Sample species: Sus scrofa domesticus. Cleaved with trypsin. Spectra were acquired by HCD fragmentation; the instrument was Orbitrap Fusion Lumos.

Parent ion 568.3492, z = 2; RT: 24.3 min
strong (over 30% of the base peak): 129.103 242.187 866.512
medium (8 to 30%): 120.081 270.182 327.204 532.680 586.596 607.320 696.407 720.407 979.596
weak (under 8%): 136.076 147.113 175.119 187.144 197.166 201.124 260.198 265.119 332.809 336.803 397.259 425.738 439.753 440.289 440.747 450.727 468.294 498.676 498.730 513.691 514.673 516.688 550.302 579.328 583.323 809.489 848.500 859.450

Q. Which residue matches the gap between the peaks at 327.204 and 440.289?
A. The gap amounts to 113.085; the matching residue is leucine or isoleucine (L/I) at residue mass 113.084.

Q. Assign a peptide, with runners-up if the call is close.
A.
#1 [Carbamidomethyl]-VLGLLDAHLK (probable)

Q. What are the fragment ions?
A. {"147.113": "y1", "260.198": "y2", "397.259": "y3", "468.294": "y4", "583.323": "y5", "696.407": "y6", "809.489": "y7", "866.512": "y8", "979.596": "y9", "270.182": "b2", "327.204": "b3", "440.289": "b4", "848.500": "y8-18", "129.103": "a1", "242.187": "a2"}

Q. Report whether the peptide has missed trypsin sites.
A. No, none.

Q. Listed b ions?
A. b2, b3 and b4.

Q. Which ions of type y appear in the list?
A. y1, y2, y3, y4, y5, y6, y7, y8 and y9.